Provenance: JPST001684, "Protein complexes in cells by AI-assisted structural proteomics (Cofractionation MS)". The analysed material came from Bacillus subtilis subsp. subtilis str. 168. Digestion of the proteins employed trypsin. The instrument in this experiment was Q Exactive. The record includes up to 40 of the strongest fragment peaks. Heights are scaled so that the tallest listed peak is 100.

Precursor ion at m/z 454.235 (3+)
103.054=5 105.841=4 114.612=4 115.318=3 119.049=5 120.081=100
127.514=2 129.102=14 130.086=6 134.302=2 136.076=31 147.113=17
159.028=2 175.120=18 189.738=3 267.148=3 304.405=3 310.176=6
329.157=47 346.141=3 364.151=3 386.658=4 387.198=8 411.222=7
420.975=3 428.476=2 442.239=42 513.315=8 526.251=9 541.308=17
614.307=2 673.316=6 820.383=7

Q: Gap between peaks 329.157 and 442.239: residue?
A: Subtraction gives 113.082, which matches the residue mass of leucine or isoleucine (L/I) (113.084).

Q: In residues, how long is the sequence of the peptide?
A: It has 11 residues.

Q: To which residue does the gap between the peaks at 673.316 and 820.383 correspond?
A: The distance between the peaks is 147.067, which fits the residue mass of phenylalanine (F), 147.068.

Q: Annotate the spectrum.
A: immonium F at 120.081 | y1-H2O+ at 129.102 | y1-NH3+ at 130.086 | immonium Y at 136.076 | y1+ at 147.113 | y2+ at 310.176 | b3+ at 329.157 | internal-FDT-H2O at 346.141 | internal-FDT at 364.151 | y3+ at 411.222 | b4+ at 442.239 | a5+ at 513.315 | y4+ at 526.251 | b5+ at 541.308 | y5+ at 673.316 | y6+ at 820.383

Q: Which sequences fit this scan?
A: RGDLVFFDTYK
ID confidence: 0.99
Next best: none

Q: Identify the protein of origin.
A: Peptidoglycan DL-endopeptidase CwlO (cwlO, P40767), residues 417 to 427.

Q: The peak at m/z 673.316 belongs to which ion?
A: Ion: y5+. m/z: 673.316. Corresponds to the last 5 residues (FDTYK), charge 1+.

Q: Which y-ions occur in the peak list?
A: y1, y2, y3, y4, y5 and y6.

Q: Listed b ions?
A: b3, b4 and b5.